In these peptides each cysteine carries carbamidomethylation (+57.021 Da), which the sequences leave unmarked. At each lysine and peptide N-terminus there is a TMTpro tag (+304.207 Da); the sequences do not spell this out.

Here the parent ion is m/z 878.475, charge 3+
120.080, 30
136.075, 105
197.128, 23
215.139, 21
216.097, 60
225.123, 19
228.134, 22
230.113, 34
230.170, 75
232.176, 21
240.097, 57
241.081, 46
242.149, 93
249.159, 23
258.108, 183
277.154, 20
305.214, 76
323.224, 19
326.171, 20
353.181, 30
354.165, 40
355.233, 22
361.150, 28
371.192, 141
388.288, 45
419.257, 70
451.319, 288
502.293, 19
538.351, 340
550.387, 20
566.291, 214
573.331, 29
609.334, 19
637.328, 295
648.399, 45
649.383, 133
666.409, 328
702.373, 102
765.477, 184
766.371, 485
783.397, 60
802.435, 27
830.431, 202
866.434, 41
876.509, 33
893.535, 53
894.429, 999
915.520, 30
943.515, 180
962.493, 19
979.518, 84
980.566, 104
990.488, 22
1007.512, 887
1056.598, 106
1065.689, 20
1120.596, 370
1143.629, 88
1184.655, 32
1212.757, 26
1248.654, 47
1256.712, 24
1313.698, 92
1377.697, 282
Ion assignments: 136.075 [imm. Y], 216.097 [internal SQ], 228.134 [internal QV], 230.113 [internal EQ-CO], 240.097 [internal EQ-H2O], 242.149 [internal QI], 249.159 [internal IY-CO], 258.108 [internal EQ], 277.154 [internal IY], 305.214 [whole tag], 353.181 [internal EQI-H2O], 355.233 [internal QII], 371.192 [internal EQI], 419.257 [b1], 451.319 [y1], 502.293 [b2-CH4SO], 538.351 [y2], 566.291 [b2], 573.331 [b3-CH4SO], 609.334 [a3], 637.328 [b3], 648.399 [y3-H2O], 649.383 [y3-NH3], 666.409 [y3], 702.373 [b4-CH4SO], 765.477 [y4], 766.371 [b4], 830.431 [b5-CH4SO], 866.434 [a5], 876.509 [y5-NH3], 893.535 [y5], 894.429 [b5], 943.515 [b6-CH4SO], 979.518 [a6], 980.566 [y6], 990.488 [b6-NH3], 1007.512 [b6], 1056.598 [b7-CH4SO], 1120.596 [b7], 1143.629 [y7], 1184.655 [b8-CH4SO], 1248.654 [b8], 1256.712 [y8], 1313.698 [b9-CH4SO], 1377.697 [b9]
Matches:
#1 NM[+15.9949]AEQIIQEIYSQVQSK | secure
Mods: oxidation on M2
Molecular formula: C102[13C]14H191N25[15N]4O37S
Theoretical neutral mass: 2632.4027 Da
Intensity explained: 92%
Bond coverage: 16 of 16
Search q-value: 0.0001
Protein: Transketolase (Tkt, P40142)
Neutral mass: 2632.403 Da

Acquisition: Sample from Mus musculus. Experimental condition: material: chondrocytes; extract: total protein (unenriched); fraction: 10. The proteins were cleaved with trypsin. Which instrument? Orbitrap Fusion Lumos.